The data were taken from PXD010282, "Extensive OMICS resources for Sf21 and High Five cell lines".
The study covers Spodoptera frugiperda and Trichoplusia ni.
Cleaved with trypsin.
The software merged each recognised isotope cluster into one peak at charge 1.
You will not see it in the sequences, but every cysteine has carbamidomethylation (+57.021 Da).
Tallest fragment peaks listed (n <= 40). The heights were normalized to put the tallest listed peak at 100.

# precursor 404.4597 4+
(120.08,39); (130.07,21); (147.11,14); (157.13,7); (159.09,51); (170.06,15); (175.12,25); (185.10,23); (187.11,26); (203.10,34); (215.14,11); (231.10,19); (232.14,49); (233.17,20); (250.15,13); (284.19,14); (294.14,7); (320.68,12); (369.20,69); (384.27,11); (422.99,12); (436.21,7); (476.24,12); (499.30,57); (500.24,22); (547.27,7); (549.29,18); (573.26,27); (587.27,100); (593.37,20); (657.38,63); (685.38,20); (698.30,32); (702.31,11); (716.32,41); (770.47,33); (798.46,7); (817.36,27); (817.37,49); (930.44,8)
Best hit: RKVDWLTESMHGR
Confidence in the match: 0.99
Other possibilities: -
Calculated mass: 1613.8096 Da | Share of listed intensity explained: 70% | Precursor neutral mass: 1613.810 Da
Assigned peaks: imm(W) 159.09; y_1 175.12; y_3(2+) 185.10; internal-TE-CO 203.10; internal-LT 215.14; internal-TE 231.10; y_2 232.14; b_4(2+) 250.15; y_5(2+) 294.14; y_3 369.20; b_3 384.27; b_4 499.30; y_4 500.24; b_9-H2O(2+) 549.29; y_5 587.27; a_5 657.38; b_5 685.38; y_6-H2O 698.30; y_6 716.32; a_6 770.47; b_6 798.46; y_7 817.36; y_8 930.44